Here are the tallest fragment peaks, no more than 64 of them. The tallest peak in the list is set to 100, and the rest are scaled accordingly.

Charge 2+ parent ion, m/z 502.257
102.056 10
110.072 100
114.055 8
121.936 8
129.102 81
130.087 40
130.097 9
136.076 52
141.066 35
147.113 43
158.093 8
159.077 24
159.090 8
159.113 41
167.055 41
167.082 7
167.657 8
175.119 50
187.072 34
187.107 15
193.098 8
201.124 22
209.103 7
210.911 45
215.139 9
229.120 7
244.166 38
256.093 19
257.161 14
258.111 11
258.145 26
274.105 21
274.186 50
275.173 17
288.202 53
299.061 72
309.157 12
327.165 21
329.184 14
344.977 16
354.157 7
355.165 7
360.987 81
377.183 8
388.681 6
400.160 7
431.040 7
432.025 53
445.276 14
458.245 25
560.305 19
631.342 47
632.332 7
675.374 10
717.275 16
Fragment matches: 147.113: y1 +K, 275.173: y2 +Q, 445.276: y4 +AV, 560.305: y5 +D, 631.342: y6 +A, 187.072: b2 +AD, 274.105: b3 +S, 129.102: y1-H2O, 130.087: y1-NH3, 257.161: y2-H2O, 258.145: y2-NH3, 256.093: b3-H2O, 355.165: b4-H2O, 159.077: a2, 258.111: internal-ADA
Rank 1: ADSVADAVQK
Estimated probability: 0.99
Modifications: none | Theoretical neutral mass: 1002.4982 Da | Cleavages seen: 7 of 9 | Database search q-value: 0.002 | Taxon: Bacillus subtilis

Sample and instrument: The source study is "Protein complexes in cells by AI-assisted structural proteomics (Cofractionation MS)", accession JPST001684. Species of origin: Bacillus subtilis subsp. subtilis str. 168. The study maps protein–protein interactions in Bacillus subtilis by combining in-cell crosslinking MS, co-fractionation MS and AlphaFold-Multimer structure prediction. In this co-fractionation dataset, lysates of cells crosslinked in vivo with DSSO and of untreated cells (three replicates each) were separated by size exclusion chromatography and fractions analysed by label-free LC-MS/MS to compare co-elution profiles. Sample conditions: strain: 168. Protein cleavage by trypsin. Data were collected on Q Exactive.